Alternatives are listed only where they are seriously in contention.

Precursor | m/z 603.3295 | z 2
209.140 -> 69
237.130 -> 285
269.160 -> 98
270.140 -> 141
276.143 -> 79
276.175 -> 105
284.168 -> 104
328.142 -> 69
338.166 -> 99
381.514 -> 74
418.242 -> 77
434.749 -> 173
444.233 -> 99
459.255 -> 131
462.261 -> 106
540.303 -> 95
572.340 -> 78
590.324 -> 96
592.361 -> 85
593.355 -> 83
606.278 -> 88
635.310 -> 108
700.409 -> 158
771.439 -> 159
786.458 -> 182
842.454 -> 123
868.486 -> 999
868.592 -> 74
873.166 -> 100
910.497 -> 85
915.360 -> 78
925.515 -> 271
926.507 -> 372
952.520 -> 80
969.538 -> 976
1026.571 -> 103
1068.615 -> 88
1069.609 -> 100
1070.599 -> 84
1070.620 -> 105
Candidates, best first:
#1 HVTPAQIVNAR (confidence 90%)
PTMs: none
Chemical formula: C52H88N18O15
Calculated mass: 1204.6677 Da
Error: -19.2 ppm
Matched intensity: 51%
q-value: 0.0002
Measured neutral mass: 1204.644 Da
Peptide ends: one end was not made by the enzyme
Residues whose order the peaks leave open: V8-R11
Peak assignments: {"459.255": "y4", "572.340": "y5", "700.409": "y6", "771.439": "y7", "868.486": "y8", "434.749": "y8^2+", "969.538": "y9", "1068.615": "y10", "237.130": "b2", "952.520": "y9-17", "209.140": "a2", "270.140": "internal TPA"}

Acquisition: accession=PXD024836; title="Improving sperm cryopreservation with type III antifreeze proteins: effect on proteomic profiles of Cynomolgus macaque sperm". Sample conditions: organism: Macaca fascicularis; material: sperm. Cleavage enzyme: trypsin. Source instrument: timsTOF Pro.